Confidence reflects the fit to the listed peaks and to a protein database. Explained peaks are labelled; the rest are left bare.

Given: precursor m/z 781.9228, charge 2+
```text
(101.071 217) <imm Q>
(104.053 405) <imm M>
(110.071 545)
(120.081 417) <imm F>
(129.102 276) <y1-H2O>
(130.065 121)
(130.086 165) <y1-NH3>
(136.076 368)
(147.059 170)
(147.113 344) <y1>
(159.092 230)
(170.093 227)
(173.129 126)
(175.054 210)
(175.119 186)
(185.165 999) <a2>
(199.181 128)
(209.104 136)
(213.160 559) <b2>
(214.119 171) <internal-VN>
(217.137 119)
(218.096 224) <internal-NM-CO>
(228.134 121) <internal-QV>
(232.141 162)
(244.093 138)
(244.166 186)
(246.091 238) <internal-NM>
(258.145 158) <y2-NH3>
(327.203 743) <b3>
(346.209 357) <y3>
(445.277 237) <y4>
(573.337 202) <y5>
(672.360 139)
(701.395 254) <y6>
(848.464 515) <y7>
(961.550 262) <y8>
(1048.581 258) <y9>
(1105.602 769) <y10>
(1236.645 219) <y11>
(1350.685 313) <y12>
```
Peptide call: IVNMGSLFQQVAQK
Confidence in the match: 0.99
Alternatives: none in contention
Mods: none | Molecular formula: C69H115N19O20S | Precursor mass error: +1.5 ppm | Matched intensity: 73% | Cleavages seen: 11 of 13 | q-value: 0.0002 | Observed mass: 1561.831 Da | Order not shown by the fragments: I1-V2, A12-Q13

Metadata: Peptides were generated by digestion with trypsin. Fragmentation was carried out by HCD.